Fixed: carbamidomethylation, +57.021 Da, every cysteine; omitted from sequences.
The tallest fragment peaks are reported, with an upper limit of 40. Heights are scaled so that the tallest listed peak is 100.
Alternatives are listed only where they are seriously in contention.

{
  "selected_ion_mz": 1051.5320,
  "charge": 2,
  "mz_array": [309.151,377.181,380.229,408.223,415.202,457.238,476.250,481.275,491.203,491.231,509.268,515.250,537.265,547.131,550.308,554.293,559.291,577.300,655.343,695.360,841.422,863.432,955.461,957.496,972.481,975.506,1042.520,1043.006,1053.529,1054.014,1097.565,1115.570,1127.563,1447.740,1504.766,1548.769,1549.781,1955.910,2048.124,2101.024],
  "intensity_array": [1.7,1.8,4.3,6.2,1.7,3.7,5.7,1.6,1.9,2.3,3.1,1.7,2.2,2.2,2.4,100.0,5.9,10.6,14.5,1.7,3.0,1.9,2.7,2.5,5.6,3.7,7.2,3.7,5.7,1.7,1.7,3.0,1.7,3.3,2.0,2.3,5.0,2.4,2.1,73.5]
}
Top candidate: FTQVTPTSLSAQWTPPNVQ [strong, 90%]
Molecular formula: C95H144N24O30; Error: +0.7 ppm; Share of listed intensity explained: 58%; Bonds covered: 8 of 18; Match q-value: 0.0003; Protein: Fibronectin (FN1, P02751); Protein's organism: Homo sapiens; Precursor neutral mass: 2101.049 Da; Cleavage: one end was not made by the enzyme; Order not shown by the fragments: F1-Q3, P6-L9, S10-Q12, P16-Q19
Fragment assignments: [(554.29, "y5"), (655.34, "y6"), (577.30, "b5"), (1042.52, "p-H2O++"), (408.22, "PPNV internal"), (559.29, "b5-H2O"), (476.25, "b4"), (457.24, "y4"), (975.51, "b9"), (1043.01, "p-NH3++"), (1447.74, "b13"), (841.42, "y7"), (1115.57, "b11-H2O"), (957.50, "b9-H2O"), (1548.77, "b14"), (537.27, "y5-NH3"), (377.18, "b3"), (1127.56, "y10")]

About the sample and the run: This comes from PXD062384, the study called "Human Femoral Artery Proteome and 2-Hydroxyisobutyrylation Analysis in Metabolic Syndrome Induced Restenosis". Source species: Homo sapiens. Protease for the digest: trypsin. MS instrument: timsTOF Pro. The software merged each recognised isotope cluster into one peak at charge 1.